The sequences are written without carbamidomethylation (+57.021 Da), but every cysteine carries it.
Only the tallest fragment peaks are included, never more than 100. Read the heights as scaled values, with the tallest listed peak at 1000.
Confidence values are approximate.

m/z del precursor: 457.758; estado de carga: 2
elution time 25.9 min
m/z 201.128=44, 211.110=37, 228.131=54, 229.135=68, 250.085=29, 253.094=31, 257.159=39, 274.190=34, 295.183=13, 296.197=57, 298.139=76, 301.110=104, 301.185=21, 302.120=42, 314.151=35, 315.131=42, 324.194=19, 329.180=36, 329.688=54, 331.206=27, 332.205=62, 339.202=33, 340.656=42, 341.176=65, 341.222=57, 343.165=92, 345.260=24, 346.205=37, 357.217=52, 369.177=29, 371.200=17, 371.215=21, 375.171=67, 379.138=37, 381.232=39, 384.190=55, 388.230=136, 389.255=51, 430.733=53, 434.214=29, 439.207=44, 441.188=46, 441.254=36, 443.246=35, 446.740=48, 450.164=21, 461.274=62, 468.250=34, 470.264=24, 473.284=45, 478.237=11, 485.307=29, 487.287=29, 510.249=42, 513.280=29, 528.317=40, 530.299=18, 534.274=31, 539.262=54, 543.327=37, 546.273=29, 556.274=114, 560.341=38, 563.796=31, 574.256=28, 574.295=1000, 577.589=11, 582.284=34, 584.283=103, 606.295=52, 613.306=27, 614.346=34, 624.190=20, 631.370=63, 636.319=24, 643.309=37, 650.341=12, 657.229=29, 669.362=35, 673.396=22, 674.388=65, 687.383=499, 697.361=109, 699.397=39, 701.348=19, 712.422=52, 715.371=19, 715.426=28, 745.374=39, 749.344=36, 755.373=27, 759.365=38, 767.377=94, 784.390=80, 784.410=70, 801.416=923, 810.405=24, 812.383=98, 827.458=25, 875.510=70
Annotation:
b2-NH3	211.110
b2	228.131
y2-NH3	257.159
y2	274.190
b3-NH3	324.194
y3	331.206
b3	341.222
y4-NH3	371.200
y4	388.230
b5-NH3	510.249
y6-H2O	556.274
y6	574.295
y7-H2O	669.362
y7	687.383
y8-NH3	784.390
y8	801.416
Putative IDs:
1) LNIDAGGVR, probability 99%
Elemental formula: C38H67N13O13 | Calculated monoisotopic mass: 913.4981 Da | Share of listed intensity explained: 47% | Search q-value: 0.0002 | From protein: Vanillate demethylase oxygenase subunit A vanA (vanA, A0A0H3CAL1) | Protein positions: 330-338 | Residues the ladder does not order: D4-A5, V8-R9

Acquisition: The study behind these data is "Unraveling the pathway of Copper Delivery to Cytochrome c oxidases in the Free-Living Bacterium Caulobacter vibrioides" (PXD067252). The sample was sourced from Caulobacter vibrioides NA1000. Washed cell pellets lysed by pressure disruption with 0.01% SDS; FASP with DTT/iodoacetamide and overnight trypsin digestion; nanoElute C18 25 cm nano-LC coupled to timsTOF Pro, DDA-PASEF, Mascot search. Sample details: strain: NA1000; material: whole cells. The proteins were cleaved with trypsin. The instrument was timsTOF Pro.